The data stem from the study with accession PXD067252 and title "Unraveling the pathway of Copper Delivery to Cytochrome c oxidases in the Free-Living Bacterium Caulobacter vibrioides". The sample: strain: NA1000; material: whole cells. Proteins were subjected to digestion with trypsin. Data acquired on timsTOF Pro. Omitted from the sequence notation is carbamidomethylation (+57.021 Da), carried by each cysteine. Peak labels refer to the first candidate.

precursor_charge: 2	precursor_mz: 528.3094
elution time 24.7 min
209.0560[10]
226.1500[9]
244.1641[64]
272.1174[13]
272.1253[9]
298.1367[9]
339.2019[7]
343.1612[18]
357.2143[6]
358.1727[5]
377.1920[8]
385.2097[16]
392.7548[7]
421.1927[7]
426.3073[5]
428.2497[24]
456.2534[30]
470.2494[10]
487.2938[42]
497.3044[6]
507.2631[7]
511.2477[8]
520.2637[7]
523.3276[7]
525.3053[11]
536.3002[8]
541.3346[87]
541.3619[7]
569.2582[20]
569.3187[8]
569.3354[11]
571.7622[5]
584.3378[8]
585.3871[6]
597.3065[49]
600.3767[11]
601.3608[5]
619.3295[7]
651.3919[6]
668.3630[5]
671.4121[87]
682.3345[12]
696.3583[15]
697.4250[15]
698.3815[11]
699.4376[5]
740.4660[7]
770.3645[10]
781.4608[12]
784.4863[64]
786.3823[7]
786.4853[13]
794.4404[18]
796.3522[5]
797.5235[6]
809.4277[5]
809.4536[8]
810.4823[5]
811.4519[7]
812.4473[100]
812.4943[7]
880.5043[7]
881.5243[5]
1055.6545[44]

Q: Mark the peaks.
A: 244.1641: y2 +PK, 487.2938: y4 +KD, 600.3767: y5 +I, 671.4121: y6 +A, 784.4863: y7 +I, 392.7548: y7++, 272.1253: b3 +N[Deamidated]GV, 385.2097: b4 +I, 456.2534: b5 +A, 569.3354: b6 +I, 697.4250: b7 +K, 812.4473: b8 +D, 794.4404: b8-H2O, 357.2143: a4, 428.2497: a5, 541.3346: a6, 426.3073: internal IAIK

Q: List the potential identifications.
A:
#1 N[Deamidated]GVIAIKDPK, probability 0.95

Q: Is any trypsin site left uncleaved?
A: The sequence shows 1: after K7.

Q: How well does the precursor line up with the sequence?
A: The calculated m/z equals 528.3084; accordingly, the error equals +1.9 ppm.